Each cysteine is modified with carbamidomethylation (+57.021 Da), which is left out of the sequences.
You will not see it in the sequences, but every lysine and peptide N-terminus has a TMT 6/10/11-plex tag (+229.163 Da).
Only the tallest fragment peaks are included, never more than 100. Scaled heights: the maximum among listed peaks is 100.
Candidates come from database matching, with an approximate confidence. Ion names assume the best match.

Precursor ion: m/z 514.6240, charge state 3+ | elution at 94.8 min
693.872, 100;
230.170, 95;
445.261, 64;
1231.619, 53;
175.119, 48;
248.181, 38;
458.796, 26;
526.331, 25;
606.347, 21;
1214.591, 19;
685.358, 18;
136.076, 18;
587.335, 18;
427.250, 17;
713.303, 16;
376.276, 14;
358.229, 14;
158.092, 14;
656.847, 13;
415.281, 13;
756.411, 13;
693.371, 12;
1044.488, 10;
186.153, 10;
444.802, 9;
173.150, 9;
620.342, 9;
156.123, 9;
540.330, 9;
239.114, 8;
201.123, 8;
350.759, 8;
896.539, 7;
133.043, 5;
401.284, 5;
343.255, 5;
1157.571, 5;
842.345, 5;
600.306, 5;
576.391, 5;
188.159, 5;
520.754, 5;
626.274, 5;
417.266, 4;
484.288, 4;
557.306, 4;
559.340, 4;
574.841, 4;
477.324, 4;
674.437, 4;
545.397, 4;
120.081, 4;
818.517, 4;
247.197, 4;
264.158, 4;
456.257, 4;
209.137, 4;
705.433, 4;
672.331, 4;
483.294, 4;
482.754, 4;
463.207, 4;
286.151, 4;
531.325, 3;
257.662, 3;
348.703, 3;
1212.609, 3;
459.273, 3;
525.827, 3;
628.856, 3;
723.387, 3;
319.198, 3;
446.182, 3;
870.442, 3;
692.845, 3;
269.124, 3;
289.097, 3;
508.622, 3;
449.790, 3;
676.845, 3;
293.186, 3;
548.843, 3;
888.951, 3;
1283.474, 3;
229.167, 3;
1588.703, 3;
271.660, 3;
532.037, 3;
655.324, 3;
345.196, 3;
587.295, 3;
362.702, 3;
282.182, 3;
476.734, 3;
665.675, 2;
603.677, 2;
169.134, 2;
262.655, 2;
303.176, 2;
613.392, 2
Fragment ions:
* 175.119 = y1
* 303.176 = y2
* 463.207 = y3
* 626.274 = y4
* 713.303 = y5
* 842.345 = y6
* 600.306 = y7++
* 343.255 = b1
* 350.759 = b2++
* 415.281 = b3++
* 458.796 = b4++
* 540.330 = b5++
* 620.342 = b6++
* 158.092 = y1-NH3
* 286.151 = y2-NH3
* 446.182 = y3-NH3
* 449.790 = b4-H2O++
* 531.325 = b5-H2O++
* 508.622 = precursor-H2O+++
* 133.043 = immonium C(cam)
* 136.076 = immonium Y
* 230.170 = cleaved tag
Best hit: LKESYCQR
Probability: 0.99
Alternatives: none close
Formula: C61[13C]8H114N16[15N]2O19S; Intensity explained: 30%; Cleavages seen: 7 of 7; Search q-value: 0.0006; Source protein: Small ubiquitin-related modifier 1 (SUMO1, P63165); Protein's organism: Homo sapiens; Measured neutral mass: 1540.850 Da; Residues the ladder does not order: none
Likely interfering peptide: TQQHLEVTK (3+, m/z 514.64): y1 376.276, b2 459.273, y2 477.324, y3 576.391, b3 587.335, y4 705.433, y5 818.517

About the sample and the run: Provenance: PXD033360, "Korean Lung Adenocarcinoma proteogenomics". The sample was taken from Homo sapiens. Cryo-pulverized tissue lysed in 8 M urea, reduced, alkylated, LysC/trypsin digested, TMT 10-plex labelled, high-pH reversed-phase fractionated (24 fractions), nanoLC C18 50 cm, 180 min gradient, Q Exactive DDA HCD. Recorded for this sample: material: lung tissue; clinical group: never-smoker lung adenocarcinoma without EGFR or ALK alteration; extract: tryptic peptides, high-pH reversed-phase fraction, global proteome; fraction: 14. Enzymatic digestion was performed using trypsin. Tandem mass spectra were obtained on Q Exactive by means of HCD fragmentation.